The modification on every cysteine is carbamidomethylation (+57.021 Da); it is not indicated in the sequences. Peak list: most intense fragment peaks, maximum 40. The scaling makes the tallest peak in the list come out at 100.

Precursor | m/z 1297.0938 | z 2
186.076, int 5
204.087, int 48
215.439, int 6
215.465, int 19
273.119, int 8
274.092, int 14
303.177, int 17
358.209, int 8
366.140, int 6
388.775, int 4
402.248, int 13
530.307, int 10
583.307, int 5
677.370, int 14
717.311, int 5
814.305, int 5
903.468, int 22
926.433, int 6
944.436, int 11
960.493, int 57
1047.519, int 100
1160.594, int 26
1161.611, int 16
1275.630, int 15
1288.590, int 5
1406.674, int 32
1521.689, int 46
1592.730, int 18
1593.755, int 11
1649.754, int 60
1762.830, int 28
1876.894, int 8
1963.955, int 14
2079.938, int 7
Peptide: GTNLEDSNLGADMDISGPEFQVQR - confident
Formula: C107H169N31O42S | Error: -1.2 ppm | Explained intensity: 77% | Cleavages seen: 17 of 23 | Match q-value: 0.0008 | Organism: Danio rerio | Neutral mass: 2592.173 Da | Order taken from the database: G1-N3, L4-D6, P18-E19, Q23-R24
Ion assignments:
b3: 273.12
y2: 303.18
y3: 402.25
y4: 530.31
y5: 677.37
b7: 717.31
b8-NH3: 814.31
y7: 903.47
b9-H2O: 926.43
b9: 944.44
y8: 960.49
y9: 1047.52
y10: 1160.59
y11: 1275.63
p-NH3 2+: 1288.59
y12: 1406.67
y13: 1521.69
y14: 1592.73
y15: 1649.75
y16: 1762.83
y17: 1876.89
y18: 1963.96

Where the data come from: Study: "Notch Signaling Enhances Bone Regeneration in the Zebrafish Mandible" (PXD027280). Source organism: Danio rerio. Sample conditions: material: regenerating mandible tissue. Enzyme used for proteolysis: trypsin. Acquired on Q Exactive HF. Fragments with a clear isotope pattern were recalculated as singly charged ions.